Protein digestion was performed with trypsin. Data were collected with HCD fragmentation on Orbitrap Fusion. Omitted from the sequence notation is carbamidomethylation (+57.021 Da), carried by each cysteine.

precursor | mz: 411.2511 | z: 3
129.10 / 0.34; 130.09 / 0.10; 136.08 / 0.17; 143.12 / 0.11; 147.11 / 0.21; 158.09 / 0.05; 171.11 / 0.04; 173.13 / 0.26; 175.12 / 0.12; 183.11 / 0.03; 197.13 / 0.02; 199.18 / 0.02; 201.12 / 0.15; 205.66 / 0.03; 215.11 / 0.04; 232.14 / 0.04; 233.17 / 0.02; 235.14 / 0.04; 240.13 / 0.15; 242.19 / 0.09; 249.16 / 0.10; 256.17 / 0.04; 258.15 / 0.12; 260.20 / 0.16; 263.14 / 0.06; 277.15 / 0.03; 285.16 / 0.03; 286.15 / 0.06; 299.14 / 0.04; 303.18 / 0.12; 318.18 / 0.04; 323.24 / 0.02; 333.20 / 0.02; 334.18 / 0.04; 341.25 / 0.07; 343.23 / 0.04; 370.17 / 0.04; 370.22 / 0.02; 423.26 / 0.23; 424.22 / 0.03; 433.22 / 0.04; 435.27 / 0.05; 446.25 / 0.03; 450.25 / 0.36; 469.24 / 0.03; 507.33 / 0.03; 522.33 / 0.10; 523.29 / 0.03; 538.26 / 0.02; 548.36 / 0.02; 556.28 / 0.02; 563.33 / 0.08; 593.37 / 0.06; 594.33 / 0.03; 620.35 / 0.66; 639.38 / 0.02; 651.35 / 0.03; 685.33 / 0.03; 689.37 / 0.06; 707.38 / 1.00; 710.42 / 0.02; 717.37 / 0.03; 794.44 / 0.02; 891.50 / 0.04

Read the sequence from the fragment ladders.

Converting the precursor at m/z 411.2511 (3+) to neutral mass gives 1230.731 Da.

y series, reading in from the C-terminus, initial value water plus a proton (19.018):
y1 147.11: +128.09 = K
y2 260.20: +113.09 = L/I
y3 423.26: +163.06 = Y
y4 522.33: +99.07 = V
y5 593.37: +71.04 = A
y7 794.44: +201.07 = possibly N + S
y8 891.50: +97.06 = P
The gap from the last y ion to the whole peptide (MH+) is 340.24, which corresponds to an unassigned stretch

b ladder (N-terminus first), start = proton (1.007):
b2 242.19: +241.18 = possibly K + L/I
b3 341.25: +99.06 = V
b? 639.38: +298.13 = an unassigned stretch
b? 710.42: +71.04 = A

Partial sequence: [241.18]VP[201.07]AVYLK. I and L are not distinguished.

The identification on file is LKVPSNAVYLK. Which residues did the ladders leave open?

The gap of 241.18 is LK, calculated 241.179.
The gap of 201.07 is SN, calculated 201.075.
The peptide's calculated mass is 1230.734 Da.

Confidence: secure
Peak annotations:
129.10	y1-H2O
130.09	y1-NH3
136.08	imm Y
147.11	y1
242.19	b2
260.20	y2
285.16	NAV internal
299.14	PSN internal
323.24	b3-H2O
334.18	AVY internal
341.25	b3
370.17	PSNA internal
423.26	y3
446.25	y8^2
469.24	PSNAV internal
507.33	b5-H2O
522.33	y4
593.37	y5
639.38	b6
710.42	b7
794.44	y7
891.50	y8
Probably mixed in: ISGLFAGR [z=2] - y1 175.12, b2 201.12, y2 232.14, b3 258.15, y3 303.18, y4 450.25, y5 563.33, y6 620.35, y7 707.38